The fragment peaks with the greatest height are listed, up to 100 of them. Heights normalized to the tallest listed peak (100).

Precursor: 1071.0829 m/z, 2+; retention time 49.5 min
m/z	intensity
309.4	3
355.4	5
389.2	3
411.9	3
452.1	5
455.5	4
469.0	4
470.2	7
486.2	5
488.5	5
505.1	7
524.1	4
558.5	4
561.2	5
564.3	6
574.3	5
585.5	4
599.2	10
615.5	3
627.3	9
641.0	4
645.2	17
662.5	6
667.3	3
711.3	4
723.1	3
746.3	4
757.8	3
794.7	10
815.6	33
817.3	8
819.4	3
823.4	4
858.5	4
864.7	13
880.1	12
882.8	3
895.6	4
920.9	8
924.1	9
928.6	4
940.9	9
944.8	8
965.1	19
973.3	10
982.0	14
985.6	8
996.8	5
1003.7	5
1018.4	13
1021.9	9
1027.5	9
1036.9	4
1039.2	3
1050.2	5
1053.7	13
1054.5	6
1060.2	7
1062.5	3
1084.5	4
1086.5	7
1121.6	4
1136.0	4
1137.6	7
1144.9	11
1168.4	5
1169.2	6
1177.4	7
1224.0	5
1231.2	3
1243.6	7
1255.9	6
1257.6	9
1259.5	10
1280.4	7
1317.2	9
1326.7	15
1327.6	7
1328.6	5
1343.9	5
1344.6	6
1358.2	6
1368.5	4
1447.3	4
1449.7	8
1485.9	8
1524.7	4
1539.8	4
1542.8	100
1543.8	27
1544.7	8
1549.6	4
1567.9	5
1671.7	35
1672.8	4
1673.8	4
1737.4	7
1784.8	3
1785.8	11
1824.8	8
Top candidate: GSVIIEPTSGNTGIGLASVAAAR, probability 99%
Elemental formula: C91H157N27O32
Monoisotopic mass: 2140.1488 Da
Error: +1.1 ppm
Intensity explained: 40%
Order not fixed by the main ion series: G1-I5, P7-T8, G10-N11, G15-L16, S18-A20, A21-R23
Peak identities: y17 1542.8, y18 1671.7, y9 815.6, y17+i 1543.8, y7 645.2, b14 1326.7, b6 599.2, y7-18 627.3, y14 1257.6, a11 1027.5, y11 985.6, b20 1824.8, y12 1086.5, y15 1344.6, b17 1567.9, y6 574.3, y18+i 1672.8, b17-18 1549.6, a17 1539.8, y17-18 1524.7, y10 928.6

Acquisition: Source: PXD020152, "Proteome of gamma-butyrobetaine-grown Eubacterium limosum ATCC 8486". Taxonomy: Eubacterium limosum. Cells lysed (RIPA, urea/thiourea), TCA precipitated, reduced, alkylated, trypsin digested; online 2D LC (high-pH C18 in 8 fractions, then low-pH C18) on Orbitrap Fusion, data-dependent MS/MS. Conditions of this sample: strain: ATCC 8486; genome: CP019962.1; material: cells; treatment: gamma-butyrobetaine as growth substrate; dose: 50 mM; medium: defined anaerobic low salt medium. The protease here was trypsin. Acquired on Orbitrap Fusion. Fragments were measured at unit resolution, so match them within 0.5 m/z.